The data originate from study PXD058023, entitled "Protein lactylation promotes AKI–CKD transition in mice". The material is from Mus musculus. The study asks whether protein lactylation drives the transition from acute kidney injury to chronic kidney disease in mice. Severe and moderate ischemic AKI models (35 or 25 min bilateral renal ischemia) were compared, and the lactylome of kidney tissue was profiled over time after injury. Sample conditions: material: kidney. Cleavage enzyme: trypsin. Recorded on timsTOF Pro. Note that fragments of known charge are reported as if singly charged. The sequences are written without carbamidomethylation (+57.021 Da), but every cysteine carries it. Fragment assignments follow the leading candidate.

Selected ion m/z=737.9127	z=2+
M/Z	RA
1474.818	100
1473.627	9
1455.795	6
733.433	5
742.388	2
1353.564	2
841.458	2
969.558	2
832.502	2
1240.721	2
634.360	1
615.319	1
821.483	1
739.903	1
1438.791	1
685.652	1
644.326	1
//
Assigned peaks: 634.360 y5; 733.433 y6 +V; 832.502 y7 +V; 969.558 y8 +H; 1240.721 y10 +GK[hydroxyisobutyryl]; 742.388 b6; 841.458 b7 +V; 1474.818 precursor
Proposed peptides:
1. FSGK[hydroxyisobutyryl]HVVFIAQR [outside chance]